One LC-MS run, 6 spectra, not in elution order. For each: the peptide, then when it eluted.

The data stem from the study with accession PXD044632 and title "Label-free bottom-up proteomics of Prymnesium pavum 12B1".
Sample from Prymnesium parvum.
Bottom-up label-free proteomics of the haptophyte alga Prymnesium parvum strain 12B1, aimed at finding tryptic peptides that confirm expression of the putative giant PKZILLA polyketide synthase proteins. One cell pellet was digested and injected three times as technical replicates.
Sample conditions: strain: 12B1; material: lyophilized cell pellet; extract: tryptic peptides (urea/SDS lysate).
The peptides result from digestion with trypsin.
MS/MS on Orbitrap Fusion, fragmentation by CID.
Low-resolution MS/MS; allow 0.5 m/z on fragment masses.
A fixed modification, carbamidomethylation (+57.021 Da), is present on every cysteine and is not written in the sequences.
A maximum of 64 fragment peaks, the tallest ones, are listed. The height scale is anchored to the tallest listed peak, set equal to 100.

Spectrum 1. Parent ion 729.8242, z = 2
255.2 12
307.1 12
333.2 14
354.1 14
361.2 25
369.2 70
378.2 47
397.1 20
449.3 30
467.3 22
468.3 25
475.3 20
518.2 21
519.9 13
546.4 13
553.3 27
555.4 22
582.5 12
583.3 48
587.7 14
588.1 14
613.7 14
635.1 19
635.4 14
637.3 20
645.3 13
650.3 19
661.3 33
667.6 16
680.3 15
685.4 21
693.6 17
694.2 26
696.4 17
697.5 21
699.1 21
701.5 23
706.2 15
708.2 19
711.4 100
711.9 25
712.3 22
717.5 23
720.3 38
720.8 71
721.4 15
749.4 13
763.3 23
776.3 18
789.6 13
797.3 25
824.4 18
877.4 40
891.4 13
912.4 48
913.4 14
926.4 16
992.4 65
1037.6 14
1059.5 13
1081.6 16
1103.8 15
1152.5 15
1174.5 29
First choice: [Gln->pyro-Glu]-QELLDNGADAAACK
Probability correct: 99%
Peak annotations: y2 = 307.1 | b3 = 354.1 | y3-NH3 = 361.2 | y3 = 378.2 | y4 = 449.3 | b4 = 467.3 | y11^2+ = 553.3 | y6 = 635.1 | b6 = 696.4 | y7 = 706.2 | precursor-H2O^2+ = 720.8 | y8 = 763.3 | b8 = 824.4 | y9 = 877.4 | y10 = 992.4 | b11 = 1081.6 | b12 = 1152.5
RT: 72.0 min

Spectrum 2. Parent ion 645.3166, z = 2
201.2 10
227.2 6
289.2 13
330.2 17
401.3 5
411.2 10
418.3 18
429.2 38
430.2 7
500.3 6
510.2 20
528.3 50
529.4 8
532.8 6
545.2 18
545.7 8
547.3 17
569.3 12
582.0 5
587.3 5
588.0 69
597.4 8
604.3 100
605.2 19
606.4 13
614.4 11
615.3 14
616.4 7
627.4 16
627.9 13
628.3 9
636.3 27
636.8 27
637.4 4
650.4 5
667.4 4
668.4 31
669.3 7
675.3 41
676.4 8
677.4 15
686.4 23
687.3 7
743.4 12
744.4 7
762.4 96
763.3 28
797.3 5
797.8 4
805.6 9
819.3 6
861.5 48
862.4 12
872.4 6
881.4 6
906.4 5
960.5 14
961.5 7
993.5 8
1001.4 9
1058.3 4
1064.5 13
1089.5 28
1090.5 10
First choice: TVEVVSAGEEGGR
Probability correct: 99%
Peak annotations: b2 = 201.2 | y3 = 289.2 | b3 = 330.2 | b4-H2O = 411.2 | y4 = 418.3 | b4 = 429.2 | b4 iso1 = 430.2 | a5 = 500.3 | b5-H2O = 510.2 | b5 = 528.3 | b5 iso1 = 529.4 | y11^2+ = 545.2 | y5 = 547.3 | y6-NH3 = 587.3 | b6-H2O = 597.4 | y6 = 604.3 | y6 iso1 = 605.2 | b6 = 615.3 | b6 iso1 = 616.4 | precursor-H2O^2+ = 636.3 | b7-H2O = 668.4 | b7-H2O iso1 = 669.3 | y7 = 675.3 | y7 iso1 = 676.4 | b7 = 686.4 | b7 iso1 = 687.3 | b8 = 743.4 | y8 = 762.4 | y8 iso1 = 763.3 | y9 = 861.5 | y9 iso1 = 862.4 | b9 = 872.4 | y10 = 960.5 | y10 iso1 = 961.5 | b10 = 1001.4 | y11 = 1089.5 | y11 iso1 = 1090.5
RT: 37.4 min

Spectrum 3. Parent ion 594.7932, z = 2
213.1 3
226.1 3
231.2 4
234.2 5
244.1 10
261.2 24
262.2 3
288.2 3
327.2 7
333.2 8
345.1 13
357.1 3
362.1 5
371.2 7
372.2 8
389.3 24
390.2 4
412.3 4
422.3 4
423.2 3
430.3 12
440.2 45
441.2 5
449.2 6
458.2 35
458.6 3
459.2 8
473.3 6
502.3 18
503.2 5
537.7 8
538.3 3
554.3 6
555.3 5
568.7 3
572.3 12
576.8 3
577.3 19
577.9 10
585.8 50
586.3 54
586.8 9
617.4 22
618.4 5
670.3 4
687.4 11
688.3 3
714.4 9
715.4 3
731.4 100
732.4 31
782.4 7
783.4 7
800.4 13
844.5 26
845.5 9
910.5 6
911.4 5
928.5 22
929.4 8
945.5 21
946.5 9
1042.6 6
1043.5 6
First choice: GGETINDLQNK
Probability correct: 99%
Peak annotations: b3-H2O = 226.1 | b3 = 244.1 | y2 = 261.2 | b4-H2O = 327.2 | b4 = 345.1 | y3-H2O = 371.2 | y3-NH3 = 372.2 | y3 = 389.3 | y3 iso1 = 390.2 | a5 = 430.3 | b5-H2O = 440.2 | b5-H2O iso1 = 441.2 | b5 = 458.2 | y8^2+ = 473.3 | y4 = 502.3 | y4 iso1 = 503.2 | b6-H2O = 554.3 | b6 = 572.3 | precursor-H2O^2+ = 585.8 | y5 = 617.4 | y5 iso1 = 618.4 | b7-NH3 = 670.3 | b7 = 687.4 | b7 iso1 = 688.3 | y6-NH3 = 714.4 | y6-NH3 iso1 = 715.4 | y6 = 731.4 | y6 iso1 = 732.4 | b8-H2O = 782.4 | b8-NH3 = 783.4 | b8 = 800.4 | y7 = 844.5 | y7 iso1 = 845.5 | b9-H2O = 910.5 | b9 = 928.5 | b9 iso1 = 929.4 | y8 = 945.5 | y8 iso1 = 946.5 | b10 = 1042.6
RT: 35.8 min

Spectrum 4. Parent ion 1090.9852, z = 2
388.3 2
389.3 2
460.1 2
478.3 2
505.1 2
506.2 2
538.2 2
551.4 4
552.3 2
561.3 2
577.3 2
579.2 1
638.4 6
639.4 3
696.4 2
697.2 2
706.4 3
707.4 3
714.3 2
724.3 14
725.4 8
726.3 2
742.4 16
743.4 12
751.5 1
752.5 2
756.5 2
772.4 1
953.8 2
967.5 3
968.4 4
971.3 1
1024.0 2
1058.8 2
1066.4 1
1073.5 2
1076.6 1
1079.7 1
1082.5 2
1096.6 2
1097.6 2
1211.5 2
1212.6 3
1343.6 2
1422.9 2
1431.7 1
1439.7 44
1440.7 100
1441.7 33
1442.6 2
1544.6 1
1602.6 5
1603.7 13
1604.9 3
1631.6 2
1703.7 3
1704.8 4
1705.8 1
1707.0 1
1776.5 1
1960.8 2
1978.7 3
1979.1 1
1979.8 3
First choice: GFASDTYPMDESELSYALGK
Probability correct: 99%
Peak annotations: y4 = 388.3 | y5 = 551.4 | b6-H2O = 561.3 | y6 = 638.4 | y6 iso1 = 639.4 | b7-H2O = 724.3 | b7-H2O iso1 = 725.4 | b7 = 742.4 | y9 = 967.5 | y10 = 1096.6 | y11 = 1211.5 | y13 = 1439.7 | y15 = 1703.7 | b18-NH3 = 1960.8
RT: 104.2 min

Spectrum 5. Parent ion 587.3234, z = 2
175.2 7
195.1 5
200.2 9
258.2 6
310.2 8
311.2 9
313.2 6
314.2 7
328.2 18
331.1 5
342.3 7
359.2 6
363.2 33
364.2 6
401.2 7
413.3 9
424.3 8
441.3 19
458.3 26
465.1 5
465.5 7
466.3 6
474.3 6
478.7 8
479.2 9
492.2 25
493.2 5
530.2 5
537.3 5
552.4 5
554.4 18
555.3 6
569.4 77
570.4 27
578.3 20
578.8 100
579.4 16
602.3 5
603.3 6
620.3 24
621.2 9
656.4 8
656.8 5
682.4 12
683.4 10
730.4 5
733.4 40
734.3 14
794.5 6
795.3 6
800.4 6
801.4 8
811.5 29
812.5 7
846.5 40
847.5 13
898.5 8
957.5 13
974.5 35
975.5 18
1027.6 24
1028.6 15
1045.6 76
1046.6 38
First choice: KAQLLQESEK
Probability correct: 99%
Peak annotations: b2 = 200.2 | y2-H2O = 258.2 | b3-H2O = 310.2 | b3-NH3 = 311.2 | b3 = 328.2 | y3 = 363.2 | y3 iso1 = 364.2 | a4 = 413.3 | b4-NH3 = 424.3 | b4 = 441.3 | y4-H2O = 474.3 | y4 = 492.2 | y4 iso1 = 493.2 | b5-NH3 = 537.3 | b5 = 554.4 | b5 iso1 = 555.3 | precursor-H2O^2+ = 578.8 | y5-H2O = 602.3 | y5-NH3 = 603.3 | y5 = 620.3 | y5 iso1 = 621.2 | b6 = 682.4 | y6 = 733.4 | y6 iso1 = 734.3 | b7-NH3 = 794.5 | b7 = 811.5 | b7 iso1 = 812.5 | y7 = 846.5 | y7 iso1 = 847.5 | b8 = 898.5 | y8-NH3 = 957.5 | y8 = 974.5 | y8 iso1 = 975.5 | b9 = 1027.6 | y9 = 1045.6 | y9 iso1 = 1046.6
RT: 18.7 min

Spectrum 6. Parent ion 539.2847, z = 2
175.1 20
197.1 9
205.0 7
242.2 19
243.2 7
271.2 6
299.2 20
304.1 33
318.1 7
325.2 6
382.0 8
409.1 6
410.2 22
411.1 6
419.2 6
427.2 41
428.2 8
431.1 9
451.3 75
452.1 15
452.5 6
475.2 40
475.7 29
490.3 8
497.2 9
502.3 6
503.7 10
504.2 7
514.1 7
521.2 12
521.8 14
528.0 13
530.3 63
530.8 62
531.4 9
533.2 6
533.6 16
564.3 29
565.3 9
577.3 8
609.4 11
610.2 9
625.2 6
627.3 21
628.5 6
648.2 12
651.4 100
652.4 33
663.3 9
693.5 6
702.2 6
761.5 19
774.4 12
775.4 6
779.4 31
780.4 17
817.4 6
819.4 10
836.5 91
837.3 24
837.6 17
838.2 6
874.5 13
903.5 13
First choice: AGLGQSLFER
Probability correct: 99%
Peak annotations: y1 = 175.1 | b3 = 242.2 | a4 = 271.2 | b4 = 299.2 | y2 = 304.1 | b5-NH3 = 410.2 | b5-NH3 iso1 = 411.1 | b5 = 427.2 | b5 iso1 = 428.2 | y3 = 451.3 | y3 iso1 = 452.1 | y8^2+ = 475.2 | b6-NH3 = 497.2 | precursor-H2O^2+ = 530.3 | y4 = 564.3 | y4 iso1 = 565.3 | b7-H2O = 609.4 | b7 = 627.3 | b7 iso1 = 628.5 | y5 = 651.4 | y5 iso1 = 652.4 | b8 = 774.4 | b8 iso1 = 775.4 | y6 = 779.4 | y6 iso1 = 780.4 | y7-NH3 = 819.4 | y7 = 836.5 | y7 iso1 = 837.3 | b9 = 903.5
RT: 74.5 min